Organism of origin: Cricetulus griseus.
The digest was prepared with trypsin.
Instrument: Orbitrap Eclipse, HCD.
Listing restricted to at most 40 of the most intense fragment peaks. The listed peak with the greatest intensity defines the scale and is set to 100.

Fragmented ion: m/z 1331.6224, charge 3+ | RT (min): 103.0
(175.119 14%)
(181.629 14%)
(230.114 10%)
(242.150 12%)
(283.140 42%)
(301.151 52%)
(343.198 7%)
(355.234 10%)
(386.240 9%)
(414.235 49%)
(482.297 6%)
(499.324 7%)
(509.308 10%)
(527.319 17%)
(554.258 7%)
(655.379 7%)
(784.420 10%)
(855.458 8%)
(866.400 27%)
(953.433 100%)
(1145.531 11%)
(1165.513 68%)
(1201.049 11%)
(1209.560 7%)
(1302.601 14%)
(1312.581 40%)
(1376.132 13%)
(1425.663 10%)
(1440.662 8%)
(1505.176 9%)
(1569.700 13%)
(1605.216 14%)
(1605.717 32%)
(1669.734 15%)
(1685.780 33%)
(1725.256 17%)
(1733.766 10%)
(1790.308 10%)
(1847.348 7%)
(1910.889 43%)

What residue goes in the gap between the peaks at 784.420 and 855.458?
The peaks are 71.038 apart, matching alanine (A) with residue mass 71.037.

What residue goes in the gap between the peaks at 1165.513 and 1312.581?
The residue matching the gap of 147.068 is phenylalanine (F), residue mass 147.068.

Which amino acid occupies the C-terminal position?
Arginine [R].

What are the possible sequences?
ATQLLQEAEEEFWQNQHPQPYIFPDSPGGTSYER
Probability correct: 99%

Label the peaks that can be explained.
175.119 (y1); 230.114 (internal TQ); 242.150 (internal QL); 283.140 (b3-H2O); 301.151 (b3); 343.198 (internal TQL); 355.234 (internal QLL); 386.240 (a4); 414.235 (b4); 499.324 (a5); 509.308 (b5-H2O); 527.319 (b5); 554.258 (y4); 655.379 (b6); 784.420 (b7); 855.458 (b8); 866.400 (y8); 953.433 (y9); 1145.531 (y20²⁺); 1165.513 (y11); 1201.049 (y21-NH3²⁺); 1209.560 (y21²⁺); 1302.601 (y22²⁺); 1312.581 (y12); 1376.132 (y23²⁺); 1425.663 (y13); 1440.662 (y24²⁺); 1505.176 (y25²⁺); 1569.700 (y26²⁺); 1605.216 (y27²⁺); 1605.717 (y27²⁺ 13C); 1669.734 (y28²⁺); 1685.780 (y15); 1725.256 (y29-NH3²⁺); 1733.766 (y29²⁺); 1790.308 (y30²⁺); 1910.889 (y17)

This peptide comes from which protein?
NADH dehydrogenase [ubiquinone] 1 beta subcomplex subunit 9 (A0A8C2L983), residues 67 to 100; number of other genes with the same peptide: 1.

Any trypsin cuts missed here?
The peptide contains none.